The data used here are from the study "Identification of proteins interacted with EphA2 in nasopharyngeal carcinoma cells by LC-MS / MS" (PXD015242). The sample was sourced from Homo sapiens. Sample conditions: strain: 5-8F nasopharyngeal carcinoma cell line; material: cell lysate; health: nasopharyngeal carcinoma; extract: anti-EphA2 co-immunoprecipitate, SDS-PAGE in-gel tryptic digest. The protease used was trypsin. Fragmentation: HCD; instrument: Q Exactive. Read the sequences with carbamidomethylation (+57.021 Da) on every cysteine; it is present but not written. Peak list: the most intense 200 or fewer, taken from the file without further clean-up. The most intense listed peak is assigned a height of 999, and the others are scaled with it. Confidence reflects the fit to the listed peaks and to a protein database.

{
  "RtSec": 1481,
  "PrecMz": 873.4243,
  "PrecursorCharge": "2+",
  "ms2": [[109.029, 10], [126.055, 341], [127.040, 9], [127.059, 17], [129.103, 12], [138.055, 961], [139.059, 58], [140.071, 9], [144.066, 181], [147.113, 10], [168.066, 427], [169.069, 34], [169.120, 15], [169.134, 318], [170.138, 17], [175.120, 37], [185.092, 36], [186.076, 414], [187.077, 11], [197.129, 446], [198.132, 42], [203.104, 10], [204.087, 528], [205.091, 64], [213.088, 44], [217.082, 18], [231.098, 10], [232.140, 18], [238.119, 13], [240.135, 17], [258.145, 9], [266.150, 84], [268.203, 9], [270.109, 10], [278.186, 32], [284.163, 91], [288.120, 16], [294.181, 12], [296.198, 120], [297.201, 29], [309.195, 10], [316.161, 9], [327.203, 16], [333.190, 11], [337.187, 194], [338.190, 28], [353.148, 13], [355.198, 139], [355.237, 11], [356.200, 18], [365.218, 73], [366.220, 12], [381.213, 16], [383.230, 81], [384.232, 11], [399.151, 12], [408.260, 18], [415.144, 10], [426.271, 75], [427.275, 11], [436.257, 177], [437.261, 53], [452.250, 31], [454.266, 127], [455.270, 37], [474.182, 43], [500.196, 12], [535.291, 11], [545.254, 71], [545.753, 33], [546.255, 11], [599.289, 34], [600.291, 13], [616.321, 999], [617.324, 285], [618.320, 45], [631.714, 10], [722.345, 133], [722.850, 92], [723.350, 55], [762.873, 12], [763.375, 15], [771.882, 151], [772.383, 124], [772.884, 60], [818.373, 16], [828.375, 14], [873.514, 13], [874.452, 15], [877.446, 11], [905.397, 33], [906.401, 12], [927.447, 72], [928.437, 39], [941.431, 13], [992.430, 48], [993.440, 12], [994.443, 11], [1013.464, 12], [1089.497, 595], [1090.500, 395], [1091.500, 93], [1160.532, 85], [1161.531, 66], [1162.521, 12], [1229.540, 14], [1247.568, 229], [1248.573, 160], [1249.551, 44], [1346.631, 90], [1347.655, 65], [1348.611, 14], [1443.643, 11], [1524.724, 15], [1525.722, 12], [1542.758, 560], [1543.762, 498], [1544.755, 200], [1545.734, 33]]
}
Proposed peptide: VPVSAPSSSDPWTGR plus O-linked sugar of composition HexNAc1 (+203.079 Da), site not determined
Posterior probability: 90%
Neutral mass: 1744.834 Da
Annotated peaks:
| m/z | ion |
|---|---|
| 175.12 | y1 +R |
| 232.14 | y2 +G |
| 333.19 | y3 +T |
| 616.32 | y5 +PW |
| 818.37 | y7 +SD |
| 905.40 | y8 +S |
| 992.43 | y9 +S |
| 1089.50 | y10 +P |
| 545.25 | y10(2+) |
| 1160.53 | y11 +A |
| 1247.57 | y12 +S |
| 1346.63 | y13 +V |
| 722.35 | y14(2+) +P |
| 197.13 | b2 +VP |
| 296.20 | b3 +V |
| 383.23 | b4 +S |
| 454.27 | b5 +A |
| 927.45 | b10 |
| 599.29 | y5-17 |
| 1229.54 | y12-18 |
| 278.19 | b3-18 |
| 365.22 | b4-18 |
| 436.26 | b5-18 |
| 169.13 | a2 |
| 355.24 | a4 |
| 426.27 | a5 |
| 138.06 | ox HexNAc fragment |
| 144.07 | ox HexNAc fragment |
| 168.07 | ox HexNAc-2H2O |
| 186.08 | ox HexNAc-H2O |
| 204.09 | ox HexNAc |
| 771.88 | Y0(2+) |
| 1542.76 | Y0 |
| 185.09 | internal PS |
| 213.09 | internal DP |
| 240.14 | internal VSA-18 |
| 258.15 | internal VSA |
| 266.15 | internal PVS-18 |
| 284.16 | internal PVS |
| 355.20 | internal PVSA |
| 452.25 | internal PVSAP |
| 474.18 | internal PSSSD |
| 139.06 | ox HexNAc fragment iso1 |
| 169.07 | ox HexNAc-2H2O iso1 |
| 170.14 | a2 iso1 |
| 198.13 | b2 iso1 |
| 205.09 | ox HexNAc iso1 |
| 297.20 | b3 iso1 |
| 356.20 | internal PVSA iso1 |
| 366.22 | b4-18 iso1 |
| 384.23 | b4 iso1 |
| 427.28 | a5 iso1 |
| 437.26 | b5-18 iso1 |
| 455.27 | b5 iso1 |
| 545.75 | y10(2+) iso1 |
| 546.26 | y10(2+) iso2 |
| 600.29 | y5-17 iso1 |
| 617.32 | y5 iso1 |
| 722.85 | y14(2+) iso1 |
| 723.35 | y14(2+) iso2 |
| 772.38 | Y0(2+) iso1 |
| 772.88 | Y0(2+) iso2 |
| 906.40 | y8 iso1 |
| 993.44 | y9 iso1 |
| 994.44 | y9 iso2 |
| 1090.50 | y10 iso1 |
| 1091.50 | y10 iso2 |
| 1161.53 | y11 iso1 |
| 1248.57 | y12 iso1 |
| 1543.76 | Y0 iso1 |
| 1544.76 | Y0 iso2 |